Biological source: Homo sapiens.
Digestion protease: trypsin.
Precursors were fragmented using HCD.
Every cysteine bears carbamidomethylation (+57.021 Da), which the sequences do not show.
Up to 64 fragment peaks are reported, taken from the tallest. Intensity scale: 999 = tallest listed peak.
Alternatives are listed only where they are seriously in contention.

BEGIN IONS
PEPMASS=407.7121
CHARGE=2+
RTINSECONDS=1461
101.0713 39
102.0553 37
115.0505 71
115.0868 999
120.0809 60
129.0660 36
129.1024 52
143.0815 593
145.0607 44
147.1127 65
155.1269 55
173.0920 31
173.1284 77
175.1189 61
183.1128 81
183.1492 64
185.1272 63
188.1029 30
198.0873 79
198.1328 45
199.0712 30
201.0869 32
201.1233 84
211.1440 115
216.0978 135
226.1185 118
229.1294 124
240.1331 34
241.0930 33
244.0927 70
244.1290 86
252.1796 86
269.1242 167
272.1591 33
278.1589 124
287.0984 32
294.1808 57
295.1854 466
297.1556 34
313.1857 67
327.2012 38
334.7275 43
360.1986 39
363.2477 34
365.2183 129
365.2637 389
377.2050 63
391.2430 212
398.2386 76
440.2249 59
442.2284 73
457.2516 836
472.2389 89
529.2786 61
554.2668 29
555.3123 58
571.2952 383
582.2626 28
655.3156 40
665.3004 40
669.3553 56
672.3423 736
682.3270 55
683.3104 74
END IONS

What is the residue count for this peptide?
7 residues in total.

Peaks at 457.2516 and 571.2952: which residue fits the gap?
The step is 114.0436; asparagine (N) has residue mass 114.0429 and matches it.

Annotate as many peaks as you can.
115.0868 a1; 457.2516 y4; 672.3423 y6; 143.0815 b1; 571.2952 y5; 216.0978 int. TN; 229.1294 y4^2; 226.1185 b2-18; 244.1290 b2; 198.0873 int. TN-18; 175.1189 y1; 440.2249 y4-17; 655.3156 y6-17; 360.1986 y3; 188.1029 int. TN-28; 554.2668 y5-17

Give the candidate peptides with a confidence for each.
#1 [+43.0058]-VTNPNAR	0.98

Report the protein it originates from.
Large ribosomal subunit protein eL32 (RPL32, P62910), residues 122 to 128.

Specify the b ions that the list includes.
b1 and b2.

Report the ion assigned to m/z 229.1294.
What appears at m/z 229.1294 is y4^2, namely the last 4 residues (PNAR), charge 2+.